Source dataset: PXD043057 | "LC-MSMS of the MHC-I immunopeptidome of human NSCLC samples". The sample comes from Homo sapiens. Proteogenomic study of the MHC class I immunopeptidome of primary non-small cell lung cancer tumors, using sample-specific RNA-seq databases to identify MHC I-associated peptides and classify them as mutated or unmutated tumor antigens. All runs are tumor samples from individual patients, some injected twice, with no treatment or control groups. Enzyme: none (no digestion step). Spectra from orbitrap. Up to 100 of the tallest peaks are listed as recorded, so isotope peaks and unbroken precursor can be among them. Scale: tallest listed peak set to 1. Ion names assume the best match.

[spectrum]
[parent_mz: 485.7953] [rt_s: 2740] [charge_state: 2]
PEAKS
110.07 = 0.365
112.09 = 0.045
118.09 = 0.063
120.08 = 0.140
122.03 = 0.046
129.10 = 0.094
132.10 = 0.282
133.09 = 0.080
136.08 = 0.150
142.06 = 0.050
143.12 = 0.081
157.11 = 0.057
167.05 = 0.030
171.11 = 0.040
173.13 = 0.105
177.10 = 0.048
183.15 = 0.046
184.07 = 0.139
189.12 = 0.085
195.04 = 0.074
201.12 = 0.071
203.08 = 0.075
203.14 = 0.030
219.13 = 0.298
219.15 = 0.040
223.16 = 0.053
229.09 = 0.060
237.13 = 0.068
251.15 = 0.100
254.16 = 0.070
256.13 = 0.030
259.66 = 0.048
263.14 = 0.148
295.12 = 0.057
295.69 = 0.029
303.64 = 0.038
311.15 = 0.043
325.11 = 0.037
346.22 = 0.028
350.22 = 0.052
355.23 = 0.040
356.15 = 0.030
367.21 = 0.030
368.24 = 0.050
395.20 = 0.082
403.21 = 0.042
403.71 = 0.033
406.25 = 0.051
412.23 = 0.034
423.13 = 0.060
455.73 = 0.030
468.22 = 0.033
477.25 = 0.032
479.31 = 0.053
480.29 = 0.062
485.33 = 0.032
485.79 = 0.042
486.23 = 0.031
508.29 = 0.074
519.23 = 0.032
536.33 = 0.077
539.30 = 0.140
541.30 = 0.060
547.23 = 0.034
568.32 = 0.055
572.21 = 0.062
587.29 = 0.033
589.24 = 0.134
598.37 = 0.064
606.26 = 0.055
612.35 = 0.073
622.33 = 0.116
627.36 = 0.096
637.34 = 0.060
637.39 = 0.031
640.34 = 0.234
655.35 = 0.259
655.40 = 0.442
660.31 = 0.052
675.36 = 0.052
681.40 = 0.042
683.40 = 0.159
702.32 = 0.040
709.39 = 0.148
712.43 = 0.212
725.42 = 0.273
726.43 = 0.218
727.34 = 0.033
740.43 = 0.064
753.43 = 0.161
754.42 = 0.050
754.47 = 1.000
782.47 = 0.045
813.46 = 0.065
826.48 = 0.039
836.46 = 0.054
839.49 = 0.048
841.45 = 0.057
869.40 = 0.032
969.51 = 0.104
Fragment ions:
132.10: y1+ +L
189.12: y2+ +G
254.16: b2+ +RP
479.31: b4+ +PK
536.33: b5+ +G
683.40: b6+ +F
782.47: b7+ +V
839.49: b8+ +G
171.11: y2-H2O+
237.13: b2-NH3+
259.66: b5-H2O++
655.40: a6+
754.47: a7+
485.79: precursor++
112.09: imm(R-NH3)
120.08: imm(F)
Best match: RPPKGFVGL
Posterior probability: 90%
PTMs: none
Chemical formula: C46H75N13O10
Error: +0.1 ppm
Explained intensity: 29%
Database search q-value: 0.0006
Observed mass: 969.576 Da
Apparently also in the isolation window: RPSLNSVSL (2+), giving y2+ 219.13, b5+ 568.32, b6+ 655.35, b7+ 754.42, b8+ 841.45